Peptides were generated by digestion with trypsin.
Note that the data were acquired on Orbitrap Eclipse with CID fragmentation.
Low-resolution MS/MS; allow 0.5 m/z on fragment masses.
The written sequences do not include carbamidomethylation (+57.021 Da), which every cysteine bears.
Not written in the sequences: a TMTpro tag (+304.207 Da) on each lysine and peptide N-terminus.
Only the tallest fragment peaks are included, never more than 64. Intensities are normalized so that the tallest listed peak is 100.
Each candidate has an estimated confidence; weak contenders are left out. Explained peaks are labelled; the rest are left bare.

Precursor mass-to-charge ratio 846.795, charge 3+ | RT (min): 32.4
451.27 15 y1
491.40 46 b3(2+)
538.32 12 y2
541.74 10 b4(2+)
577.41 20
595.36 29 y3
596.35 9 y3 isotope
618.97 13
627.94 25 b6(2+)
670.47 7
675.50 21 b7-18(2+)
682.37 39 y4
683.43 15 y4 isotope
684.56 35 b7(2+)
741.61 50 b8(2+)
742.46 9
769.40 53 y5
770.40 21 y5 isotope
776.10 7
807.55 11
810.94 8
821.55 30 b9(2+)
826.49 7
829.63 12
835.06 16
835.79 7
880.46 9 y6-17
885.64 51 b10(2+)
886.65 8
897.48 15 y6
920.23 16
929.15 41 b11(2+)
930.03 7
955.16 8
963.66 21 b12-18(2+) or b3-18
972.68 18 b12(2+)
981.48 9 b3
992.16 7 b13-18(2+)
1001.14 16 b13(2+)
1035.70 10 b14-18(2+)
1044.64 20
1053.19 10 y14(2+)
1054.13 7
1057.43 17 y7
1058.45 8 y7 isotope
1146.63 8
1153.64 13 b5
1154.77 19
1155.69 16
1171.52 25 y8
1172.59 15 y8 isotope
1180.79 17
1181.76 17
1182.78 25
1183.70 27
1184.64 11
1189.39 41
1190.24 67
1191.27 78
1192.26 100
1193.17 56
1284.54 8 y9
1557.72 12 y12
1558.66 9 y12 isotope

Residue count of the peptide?
A total of 15 residues.

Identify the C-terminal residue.
K (lysine).

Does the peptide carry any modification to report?
No, there is none to report.

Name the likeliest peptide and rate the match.
EKDTATLNCQSSGSK
Estimated probability: 99%
Close rivals: nothing close

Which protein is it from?
Cell adhesion molecule 3 (CADM3, Q8N126), residues 144 to 158.

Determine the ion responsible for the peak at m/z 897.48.
m/z 897.48 is identified as y6, representing the last 6 residues (QSSGSK), charge 1+.

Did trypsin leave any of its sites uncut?
1, on the C-terminal side of K2.